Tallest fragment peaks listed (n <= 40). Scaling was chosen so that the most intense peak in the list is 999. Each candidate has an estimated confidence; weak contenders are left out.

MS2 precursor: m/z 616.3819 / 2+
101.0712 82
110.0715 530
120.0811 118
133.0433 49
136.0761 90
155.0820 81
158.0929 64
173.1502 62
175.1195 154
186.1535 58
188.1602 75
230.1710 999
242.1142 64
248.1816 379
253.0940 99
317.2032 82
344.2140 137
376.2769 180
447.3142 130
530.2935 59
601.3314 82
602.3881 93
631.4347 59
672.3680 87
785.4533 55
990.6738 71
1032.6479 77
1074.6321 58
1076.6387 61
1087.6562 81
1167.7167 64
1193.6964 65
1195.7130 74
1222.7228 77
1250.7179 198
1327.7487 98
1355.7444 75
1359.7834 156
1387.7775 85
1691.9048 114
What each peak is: whole tag at 230.1710 | b1 at 344.2140 | y1 at 376.2769 | y2 at 447.3142 | b2 at 530.2935 | b3 at 601.3314 | y4 at 631.4347 | b4 at 672.3680 | b5 at 785.4533
Proposed peptides:
1. (+229.16)-NWAAIAK(+229.16) [99%]
Mods: a TMT 6/10/11-plex tag on the N-terminus and a TMT 6/10/11-plex tag on K7
Molecular formula: C52[13C]8H96N12[15N]2O13
Precursor mass error: +0.2 ppm
Matched intensity: 34%
Bonds covered: 6 of 6
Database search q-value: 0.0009
From protein: Nuclear receptor corepressor 1 (NCOR1, O75376)
Order not fixed by the main ion series: none

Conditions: Sample source (organism): Homo sapiens. The sample: strain: iPSC line with NKX2-1 GFP and SFTPC tdTomato reporters; material: iPSC-derived alveolar epithelial type 2 cells; genotype: doxycycline-inducible KRAS G12D in AAVS1; extract: whole proteome; tmt mix: doxycycline vs vehicle. Digest: trypsin. Instrument | Q Exactive HF-X. Fragment peaks have been charge-reduced to 1+ wherever their charge could be determined.